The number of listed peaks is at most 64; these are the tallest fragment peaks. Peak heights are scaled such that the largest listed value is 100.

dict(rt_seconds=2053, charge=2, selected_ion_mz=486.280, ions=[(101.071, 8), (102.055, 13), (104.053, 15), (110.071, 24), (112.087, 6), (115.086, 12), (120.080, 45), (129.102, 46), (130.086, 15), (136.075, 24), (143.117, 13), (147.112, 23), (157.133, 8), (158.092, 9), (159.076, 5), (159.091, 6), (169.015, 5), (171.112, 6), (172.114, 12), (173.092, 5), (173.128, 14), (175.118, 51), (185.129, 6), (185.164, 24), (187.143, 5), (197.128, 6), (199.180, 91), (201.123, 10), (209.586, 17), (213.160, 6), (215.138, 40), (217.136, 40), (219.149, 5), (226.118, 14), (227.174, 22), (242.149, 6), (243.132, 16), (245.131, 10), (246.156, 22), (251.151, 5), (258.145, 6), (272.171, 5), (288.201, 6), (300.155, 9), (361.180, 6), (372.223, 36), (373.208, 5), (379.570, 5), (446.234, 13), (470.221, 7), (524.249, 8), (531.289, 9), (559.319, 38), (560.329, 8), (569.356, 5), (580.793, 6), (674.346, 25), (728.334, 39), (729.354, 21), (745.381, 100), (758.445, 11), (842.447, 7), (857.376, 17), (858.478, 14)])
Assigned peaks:
745.381,y7
199.180,a2
175.118,y1
559.319,y5
674.346,y6
227.174,b2
246.156,y2
446.234,y4
102.055,imm E
158.092,y1-NH3
300.155,int LAD
112.087,imm R-NH3
Suggested sequence: LLADLAEAR 99%
Elemental formula: C42H74N12O14; Monoisotopic mass: 970.5447 Da; Neutral mass: 970.545 Da; Order taken from the database: A6-E7

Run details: The enzyme used for digestion was trypsin. Acquisition instrument: Q Exactive HF.